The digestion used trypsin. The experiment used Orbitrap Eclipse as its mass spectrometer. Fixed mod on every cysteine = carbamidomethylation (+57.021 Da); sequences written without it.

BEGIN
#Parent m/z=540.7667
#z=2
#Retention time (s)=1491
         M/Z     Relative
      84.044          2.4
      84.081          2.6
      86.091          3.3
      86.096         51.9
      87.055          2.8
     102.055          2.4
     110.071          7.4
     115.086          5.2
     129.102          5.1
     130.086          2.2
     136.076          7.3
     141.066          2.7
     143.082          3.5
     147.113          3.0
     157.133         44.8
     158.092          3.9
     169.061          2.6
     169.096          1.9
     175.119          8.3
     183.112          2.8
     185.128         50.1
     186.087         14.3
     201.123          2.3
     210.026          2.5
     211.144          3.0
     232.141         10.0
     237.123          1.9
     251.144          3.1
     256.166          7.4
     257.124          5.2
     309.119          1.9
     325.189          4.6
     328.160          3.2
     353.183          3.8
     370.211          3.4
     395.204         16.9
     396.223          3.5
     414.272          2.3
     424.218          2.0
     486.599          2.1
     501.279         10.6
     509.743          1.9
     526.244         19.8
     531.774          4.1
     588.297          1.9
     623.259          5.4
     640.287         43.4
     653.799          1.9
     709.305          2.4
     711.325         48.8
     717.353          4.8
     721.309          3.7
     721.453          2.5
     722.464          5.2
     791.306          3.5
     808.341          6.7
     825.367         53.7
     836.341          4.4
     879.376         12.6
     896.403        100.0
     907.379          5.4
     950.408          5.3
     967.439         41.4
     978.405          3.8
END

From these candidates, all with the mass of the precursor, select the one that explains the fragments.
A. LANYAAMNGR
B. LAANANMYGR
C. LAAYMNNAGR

B: LAANANMYGR. Counting the matched b and y ions gives 5 for A, 12 for B and 7 for C.

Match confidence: almost certain, 99%
Ion assignments:
L/I immonium 86.096
N immonium 87.055
internal-AA-CO 115.086
Y immonium 136.076
internal-AA 143.082
a2 157.133
y1-NH3 158.092
y1 175.119
b2 185.128
internal-AN 186.087
y2 232.141
b3 256.166
internal-AAN 257.124
internal-AANA 328.160
b4-NH3 353.183
b4 370.211
y3 395.204
b5-NH3 424.218
y4 526.244
y5-NH3 623.259
y5 640.287
y6 711.325
y7-NH3 808.341
y7 825.367
y8-NH3 879.376
y8 896.403
y9-NH3 950.408
y9 967.439